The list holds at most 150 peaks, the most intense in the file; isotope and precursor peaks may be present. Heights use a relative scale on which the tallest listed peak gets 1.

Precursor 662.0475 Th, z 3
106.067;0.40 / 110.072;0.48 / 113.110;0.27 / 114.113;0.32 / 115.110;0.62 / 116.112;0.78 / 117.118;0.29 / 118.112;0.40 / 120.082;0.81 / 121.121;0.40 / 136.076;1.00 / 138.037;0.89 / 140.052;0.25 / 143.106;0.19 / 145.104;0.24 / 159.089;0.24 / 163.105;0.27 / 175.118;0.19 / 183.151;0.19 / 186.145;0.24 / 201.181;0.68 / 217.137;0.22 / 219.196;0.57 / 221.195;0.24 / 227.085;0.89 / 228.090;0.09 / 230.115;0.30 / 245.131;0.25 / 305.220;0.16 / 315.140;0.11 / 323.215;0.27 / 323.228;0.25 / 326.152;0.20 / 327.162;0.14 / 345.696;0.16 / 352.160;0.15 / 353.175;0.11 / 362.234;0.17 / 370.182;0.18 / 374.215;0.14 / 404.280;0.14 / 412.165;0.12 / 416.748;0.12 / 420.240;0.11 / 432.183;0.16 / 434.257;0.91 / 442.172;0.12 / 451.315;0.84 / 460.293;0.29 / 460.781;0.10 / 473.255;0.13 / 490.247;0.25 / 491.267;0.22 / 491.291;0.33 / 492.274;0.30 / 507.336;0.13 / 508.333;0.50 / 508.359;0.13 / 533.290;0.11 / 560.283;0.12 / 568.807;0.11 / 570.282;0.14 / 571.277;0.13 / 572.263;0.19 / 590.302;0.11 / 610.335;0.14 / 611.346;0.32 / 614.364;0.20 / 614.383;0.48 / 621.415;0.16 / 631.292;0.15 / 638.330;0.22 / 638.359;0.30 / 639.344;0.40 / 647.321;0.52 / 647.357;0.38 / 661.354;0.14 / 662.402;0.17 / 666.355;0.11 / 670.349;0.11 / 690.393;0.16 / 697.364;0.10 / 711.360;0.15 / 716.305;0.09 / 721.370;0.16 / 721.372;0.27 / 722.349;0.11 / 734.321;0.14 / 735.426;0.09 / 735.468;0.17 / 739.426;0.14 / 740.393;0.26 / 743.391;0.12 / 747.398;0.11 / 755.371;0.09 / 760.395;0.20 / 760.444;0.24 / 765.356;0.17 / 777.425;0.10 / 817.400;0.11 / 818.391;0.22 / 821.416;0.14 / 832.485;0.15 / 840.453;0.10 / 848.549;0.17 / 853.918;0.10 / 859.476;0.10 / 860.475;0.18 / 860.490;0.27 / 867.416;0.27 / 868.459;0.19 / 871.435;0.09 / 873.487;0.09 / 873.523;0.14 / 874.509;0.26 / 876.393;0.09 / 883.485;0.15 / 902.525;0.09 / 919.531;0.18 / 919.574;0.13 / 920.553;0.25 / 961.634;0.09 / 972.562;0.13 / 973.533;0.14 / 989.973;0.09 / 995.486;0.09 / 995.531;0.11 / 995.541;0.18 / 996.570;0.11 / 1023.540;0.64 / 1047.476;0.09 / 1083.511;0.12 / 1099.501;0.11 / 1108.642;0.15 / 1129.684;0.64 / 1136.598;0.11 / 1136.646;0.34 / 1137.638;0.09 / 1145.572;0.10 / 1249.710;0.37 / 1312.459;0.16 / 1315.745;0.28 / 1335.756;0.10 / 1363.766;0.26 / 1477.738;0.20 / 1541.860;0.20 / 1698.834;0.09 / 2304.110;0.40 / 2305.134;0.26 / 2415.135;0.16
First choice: (itraq8)-RNDGIYIINLGK(itraq8)
Conf.: very strong
Modified residues: an iTRAQ 8-plex tag on the N-terminus and an iTRAQ 8-plex tag on K12
Chemical formula: C75[13C]14H150N24[15N]2O24
Calculated monoisotopic mass: 1983.1727 Da
Intensity explained: 24%
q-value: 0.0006
Neutral mass: 1983.121 Da
Ions assigned:
mz,ion
451.315,y1 +K(itraq8)
508.333,y2 +G
621.415,y3 +L
735.468,y4 +N
848.549,y5 +I
961.634,y6 +I
690.393,b3 +(itraq8)-RND
345.696,b3 2+
747.398,b4 +G
860.490,b5 +I
1023.540,b6 +Y
1136.646,b7 +I
1249.710,b8 +I
1363.766,b9 +N
1108.642,a7
136.076,Imm-Y
113.110,tag reporter
114.113,tag reporter
115.110,tag reporter
116.112,tag reporter
117.118,tag reporter
118.112,tag reporter
121.121,tag reporter

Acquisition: The sample under study is from Arachis hypogaea. The sample: run type: fraction series; material: shell; extract: high-pH reversed-phase peptide fraction; itraq channels: mixed treatment conditions. Peptides were produced with trypsin as the protease. Measurements were performed with TripleTOF 5600 as the instrument.